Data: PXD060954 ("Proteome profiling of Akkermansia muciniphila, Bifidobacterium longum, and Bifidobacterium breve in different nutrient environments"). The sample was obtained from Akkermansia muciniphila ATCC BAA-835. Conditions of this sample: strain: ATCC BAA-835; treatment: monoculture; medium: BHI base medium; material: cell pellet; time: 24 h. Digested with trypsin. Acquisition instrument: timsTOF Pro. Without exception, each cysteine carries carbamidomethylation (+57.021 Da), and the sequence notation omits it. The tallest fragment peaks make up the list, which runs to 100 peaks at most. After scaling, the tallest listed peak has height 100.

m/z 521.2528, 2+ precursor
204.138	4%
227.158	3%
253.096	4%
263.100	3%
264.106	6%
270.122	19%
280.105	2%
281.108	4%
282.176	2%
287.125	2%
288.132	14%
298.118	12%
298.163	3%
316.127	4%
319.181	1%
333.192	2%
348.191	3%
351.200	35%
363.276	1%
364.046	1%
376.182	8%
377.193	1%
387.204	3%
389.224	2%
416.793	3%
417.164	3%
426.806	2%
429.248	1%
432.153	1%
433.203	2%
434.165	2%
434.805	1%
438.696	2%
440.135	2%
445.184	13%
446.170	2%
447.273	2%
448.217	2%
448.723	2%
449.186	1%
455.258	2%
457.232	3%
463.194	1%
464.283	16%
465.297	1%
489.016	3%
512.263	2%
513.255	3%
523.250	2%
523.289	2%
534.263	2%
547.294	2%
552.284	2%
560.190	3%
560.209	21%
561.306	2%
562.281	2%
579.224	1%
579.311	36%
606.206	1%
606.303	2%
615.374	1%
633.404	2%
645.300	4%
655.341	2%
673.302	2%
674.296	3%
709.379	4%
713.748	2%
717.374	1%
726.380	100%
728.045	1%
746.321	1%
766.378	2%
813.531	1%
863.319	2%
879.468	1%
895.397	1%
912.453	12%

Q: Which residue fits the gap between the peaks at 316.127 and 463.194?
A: The spacing comes out at 147.067. That corresponds to phenylalanine (F), residue mass 147.068.

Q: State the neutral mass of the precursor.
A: A neutral mass of 1040.491 Da follows from (m/z − 1.00728) × 2.

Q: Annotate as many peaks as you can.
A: 263.10 [internal FD] | 288.13 [a2] | 298.12 [b2-H2O] | 316.13 [b2] | 333.19 [y3-H2O] | 351.20 [y3] | 376.18 [internal FDI] | 433.20 [internal DIFG] | 445.18 [b3-H2O] | 448.22 [y7-NH3++] | 448.72 [y7-NH3++ M+1] | 463.19 [b3] | 464.28 [y4] | 523.25 [internal FDIF] | 560.21 [b4-H2O] | 561.31 [y5-H2O] | 562.28 [y5-NH3] | 579.31 [y5] | 673.30 [b5-H2O] | 726.38 [y6] | 895.40 [b7] | 912.45 [y7]

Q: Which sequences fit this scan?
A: EWFDIFGK
ID confidence: 99%

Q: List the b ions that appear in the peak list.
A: b2, b3 and b7.

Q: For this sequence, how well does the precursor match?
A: Expected m/z 521.2556; deviation -5.5 ppm.

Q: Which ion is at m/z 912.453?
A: m/z 912.453 is due to y7, that is, the last 7 residues (WFDIFGK), charge 1+.